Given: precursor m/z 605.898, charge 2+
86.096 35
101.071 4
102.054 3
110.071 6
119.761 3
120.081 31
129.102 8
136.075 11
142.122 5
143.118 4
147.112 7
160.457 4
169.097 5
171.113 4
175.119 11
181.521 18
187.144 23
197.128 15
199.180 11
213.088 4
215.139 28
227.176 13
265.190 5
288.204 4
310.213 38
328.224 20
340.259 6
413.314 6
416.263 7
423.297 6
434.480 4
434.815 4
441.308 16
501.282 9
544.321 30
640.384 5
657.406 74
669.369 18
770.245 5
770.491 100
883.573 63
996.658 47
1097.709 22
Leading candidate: ITLLILQQIR
Confidence: almost certain
Also possible: none close
Modifications: none
Chemical formula: C56H103N15O14
Cleavages seen: 9 of 9
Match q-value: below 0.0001
Order taken from the database: none
Fragment annotation: 175.119 = y1, 288.204 = y2, 416.263 = y3, 544.321 = y4, 657.406 = y5, 770.491 = y6, 883.573 = y7, 996.658 = y8, 1097.709 = y9, 215.139 = b2, 328.224 = b3, 441.308 = b4, 640.384 = y5-17, 197.128 = b2-18, 310.213 = b3-18, 423.297 = b4-18, 187.144 = a2, 413.314 = a4, 199.180 = LL-28 internal, 227.176 = LL internal, 340.259 = LLI internal, 86.096 = imm(L/I), 101.071 = imm(Q)

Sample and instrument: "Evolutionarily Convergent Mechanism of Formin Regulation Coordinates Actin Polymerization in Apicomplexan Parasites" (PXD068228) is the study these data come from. Source species: Toxoplasma gondii ME49. Sample conditions: strain: ME49; extract: in-gel tryptic digest. Proteolytic enzyme: trypsin. Instrument used: Orbitrap Eclipse.